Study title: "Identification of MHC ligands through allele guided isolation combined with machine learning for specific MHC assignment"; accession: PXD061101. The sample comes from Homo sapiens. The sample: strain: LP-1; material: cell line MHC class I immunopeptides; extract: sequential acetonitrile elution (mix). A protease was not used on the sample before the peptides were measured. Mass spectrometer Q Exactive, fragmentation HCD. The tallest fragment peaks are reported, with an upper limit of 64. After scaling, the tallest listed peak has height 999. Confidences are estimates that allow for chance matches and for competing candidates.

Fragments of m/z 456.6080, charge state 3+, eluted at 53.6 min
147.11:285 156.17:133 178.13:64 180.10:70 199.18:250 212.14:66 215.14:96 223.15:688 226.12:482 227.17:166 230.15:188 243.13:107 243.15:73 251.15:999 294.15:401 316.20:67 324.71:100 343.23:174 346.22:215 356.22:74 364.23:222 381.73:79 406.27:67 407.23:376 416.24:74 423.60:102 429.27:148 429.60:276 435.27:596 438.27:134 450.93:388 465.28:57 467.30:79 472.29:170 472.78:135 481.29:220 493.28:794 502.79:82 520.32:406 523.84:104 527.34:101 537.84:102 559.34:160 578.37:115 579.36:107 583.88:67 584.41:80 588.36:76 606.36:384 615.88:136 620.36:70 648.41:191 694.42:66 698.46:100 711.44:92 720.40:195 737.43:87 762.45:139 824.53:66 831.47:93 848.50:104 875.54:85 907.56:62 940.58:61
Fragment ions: 147.11: y1, 199.18: int LL-CO, 215.14: int LE-CO, 223.15: a2, 227.17: int LL, 230.15: y2-CH4SO, 243.13: int LE, 243.15: int NK, 251.15: b2, 294.15: y2, 316.20: y5-NH3++, 324.71: y5++, 343.23: y3-CH4SO, 346.22: b3-H2O, 356.22: int LLE, 364.23: b3, 381.73: y6++, 406.27: y7-CH4SO++, 407.23: y3, 416.24: b7-NH3++, 435.27: precursor-CH4SO+++, 438.27: y7++, 450.93: precursor-NH3+++, 465.28: a4, 472.29: b8-H2O++, 472.78: b8-NH3++, 481.29: b8++, 493.28: b4, 502.79: y8++, 520.32: y4, 527.34: y9-CH4SO++, 537.84: b9++, 559.34: y9++, 578.37: a5, 583.88: y10-CH4SO++, 584.41: y5-CH4SO, 606.36: b5, 615.88: y10++, 648.41: y5, 698.46: y6-CH4SO, 720.40: b6, 762.45: y6, 831.47: b7-NH3, 848.50: b7, 875.54: y7, 940.58: y8-CH4SO
Ranked matches: {"HLLELNKLIM[+15.9949]K": "99%"}
Calculated mass: 1366.8006 Da
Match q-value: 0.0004
Source protein: Centromere protein H (CENPH, Q9H3R5)
Location: 132-142